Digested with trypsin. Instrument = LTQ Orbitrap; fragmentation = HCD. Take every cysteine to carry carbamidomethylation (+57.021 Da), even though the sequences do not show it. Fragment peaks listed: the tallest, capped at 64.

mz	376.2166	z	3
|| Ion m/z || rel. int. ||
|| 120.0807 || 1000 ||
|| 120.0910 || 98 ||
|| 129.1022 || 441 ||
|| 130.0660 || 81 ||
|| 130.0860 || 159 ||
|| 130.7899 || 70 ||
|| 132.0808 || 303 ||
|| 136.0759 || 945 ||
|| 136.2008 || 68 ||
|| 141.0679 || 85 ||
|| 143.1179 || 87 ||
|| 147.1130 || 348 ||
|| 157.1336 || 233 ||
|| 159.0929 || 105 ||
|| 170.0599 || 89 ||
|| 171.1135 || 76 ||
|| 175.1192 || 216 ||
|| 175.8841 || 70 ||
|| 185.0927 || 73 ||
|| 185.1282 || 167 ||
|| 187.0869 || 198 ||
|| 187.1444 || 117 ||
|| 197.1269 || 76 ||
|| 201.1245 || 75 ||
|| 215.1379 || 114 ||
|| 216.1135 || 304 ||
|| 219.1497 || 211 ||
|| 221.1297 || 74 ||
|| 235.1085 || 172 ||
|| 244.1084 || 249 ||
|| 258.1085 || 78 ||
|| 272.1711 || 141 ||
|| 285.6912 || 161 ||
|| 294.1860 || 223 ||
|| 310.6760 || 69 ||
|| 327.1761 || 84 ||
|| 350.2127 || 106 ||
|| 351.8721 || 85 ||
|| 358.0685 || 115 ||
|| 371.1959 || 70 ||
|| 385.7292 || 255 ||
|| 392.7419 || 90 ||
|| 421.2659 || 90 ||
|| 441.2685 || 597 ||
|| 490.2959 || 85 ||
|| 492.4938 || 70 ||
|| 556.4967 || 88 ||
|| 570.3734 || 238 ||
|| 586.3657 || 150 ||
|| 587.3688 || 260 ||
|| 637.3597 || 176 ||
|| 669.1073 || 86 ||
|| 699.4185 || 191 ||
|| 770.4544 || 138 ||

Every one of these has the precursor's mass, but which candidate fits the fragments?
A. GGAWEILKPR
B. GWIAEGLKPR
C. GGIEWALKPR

B - GWIAEGLKPR.

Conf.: very high, 99%
Peak assignments: imm W (159.0929), y1 (175.1192), a2 (216.1135), b2 (244.1084), int AEG (258.1085), y2 (272.1711), y5^2+ (285.6912), y6^2+ (350.2127), int IAEG (371.1959), y7^2+ (385.7292), y5 (570.3734), y6 (699.4185), y7 (770.4544)